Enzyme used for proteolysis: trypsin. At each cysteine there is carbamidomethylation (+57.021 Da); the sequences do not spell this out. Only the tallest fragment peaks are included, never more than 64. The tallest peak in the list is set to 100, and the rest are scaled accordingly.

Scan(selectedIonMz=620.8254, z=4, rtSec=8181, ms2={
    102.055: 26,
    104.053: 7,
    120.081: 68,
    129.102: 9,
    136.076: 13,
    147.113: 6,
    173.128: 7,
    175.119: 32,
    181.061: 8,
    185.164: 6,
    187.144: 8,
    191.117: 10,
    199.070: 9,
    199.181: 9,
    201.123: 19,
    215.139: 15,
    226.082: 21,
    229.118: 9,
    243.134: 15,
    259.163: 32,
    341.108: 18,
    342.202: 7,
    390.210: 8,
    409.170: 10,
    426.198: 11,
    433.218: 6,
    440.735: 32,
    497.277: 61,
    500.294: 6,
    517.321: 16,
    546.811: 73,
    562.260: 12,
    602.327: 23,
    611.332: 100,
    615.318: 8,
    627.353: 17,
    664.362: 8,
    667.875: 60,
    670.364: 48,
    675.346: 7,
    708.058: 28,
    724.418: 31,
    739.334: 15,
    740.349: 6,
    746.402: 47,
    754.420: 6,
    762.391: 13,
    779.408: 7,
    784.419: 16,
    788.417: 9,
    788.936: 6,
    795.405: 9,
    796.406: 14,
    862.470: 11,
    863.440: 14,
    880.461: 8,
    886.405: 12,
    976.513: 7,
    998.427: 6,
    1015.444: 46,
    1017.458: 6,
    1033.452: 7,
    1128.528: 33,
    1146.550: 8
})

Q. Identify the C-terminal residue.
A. Arginine (R).

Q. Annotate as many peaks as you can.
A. y1 (175.119) | y4 (517.321) | y4²⁺ (259.163) | y6 (779.408) | y6²⁺ (390.210) | y7 (880.461) | y7²⁺ (440.735) | y8²⁺ (497.277) | y9²⁺ (546.811) | y10²⁺ (611.332) | y11²⁺ (667.875) | y12²⁺ (724.418) | y13²⁺ (788.936) | y14²⁺ (862.470) | y15³⁺ (627.353) | y16³⁺ (670.364) | y17³⁺ (708.058) | y18³⁺ (746.402) | y19³⁺ (784.419) | b8 (1033.452) | b9 (1146.550) | y4-NH3 (500.294) | y5-NH3 (615.318) | y6-NH3 (762.391) | y7-NH3 (863.440) | y8-NH3 (976.513) | y10-H2O²⁺ (602.327) | b2-H2O (226.082) | b3-H2O (341.108) | b6-H2O (739.334) | b7-H2O (886.405) | b8-H2O (1015.444) | b9-H2O (1128.528) | a1 (102.055) | internal LT-CO (187.144) | internal DI-CO (201.123) | internal LT (215.139) | internal DI (229.118) | internal IE (243.134) | internal LEV (342.202) | internal ERF (433.218) | internal ERFE (562.260) | imm(F) (120.081)

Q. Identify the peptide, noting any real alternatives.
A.
- ENDIERFELLEVLTFDSVRR (prob. 99%)

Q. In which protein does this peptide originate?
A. Phospholipid-transporting ATPase IH (Atp11a, P98197), residues 541 to 560; number of other genes with the same peptide: 1.

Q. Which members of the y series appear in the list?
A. y1, y4, y6, y7, y8, y9, y10, y11, y12, y13, y14, y15, y16, y17, y18 and y19.

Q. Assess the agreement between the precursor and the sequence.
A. That is an error of +0.7 ppm, since the calculated m/z is 620.8250.

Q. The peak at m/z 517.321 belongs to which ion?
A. The peak at m/z 517.321 is assigned to y4, which represents the last 4 residues (SVRR), charge 1+.